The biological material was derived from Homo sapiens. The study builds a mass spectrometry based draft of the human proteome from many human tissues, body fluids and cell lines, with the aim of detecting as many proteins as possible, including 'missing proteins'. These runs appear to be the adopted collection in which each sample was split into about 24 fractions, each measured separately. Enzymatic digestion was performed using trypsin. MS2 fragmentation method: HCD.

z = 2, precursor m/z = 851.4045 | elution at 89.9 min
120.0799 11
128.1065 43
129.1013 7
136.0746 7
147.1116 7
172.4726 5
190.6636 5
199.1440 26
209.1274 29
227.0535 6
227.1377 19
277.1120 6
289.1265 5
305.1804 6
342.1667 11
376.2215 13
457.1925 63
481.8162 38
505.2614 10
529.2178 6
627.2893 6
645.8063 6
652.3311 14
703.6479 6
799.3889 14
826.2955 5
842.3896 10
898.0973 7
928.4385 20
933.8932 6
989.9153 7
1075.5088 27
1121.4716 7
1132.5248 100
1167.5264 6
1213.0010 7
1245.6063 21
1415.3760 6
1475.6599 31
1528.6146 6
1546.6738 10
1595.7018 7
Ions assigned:
* 147.1116 = y1
* 305.1804 = y3
* 376.2215 = y4
* 505.2614 = y5
* 652.3311 = y6
* 799.3889 = y7
* 928.4385 = y8
* 1075.5088 = y9
* 1132.5248 = y10
* 1245.6063 = y11
* 1475.6599 = y13
* 1546.6738 = y14
* 227.1377 = b2
* 342.1667 = b3
* 457.1925 = b4
* 627.2893 = b6
* 129.1013 = y1-H2O
* 209.1274 = b2-H2O
* 128.1065 = a1
* 199.1440 = a2
* 842.3896 = p-H2O^2+
* 120.0799 = immonium F
Matches: {"[Acetyl]-LADDLGFEFFEASAK": "99%"}
Monoisotopic mass: 1700.7934 Da
Protein: Ras-related protein Rab-3D (RAB3D, O95716)
Residues the ladder does not order: S13-A14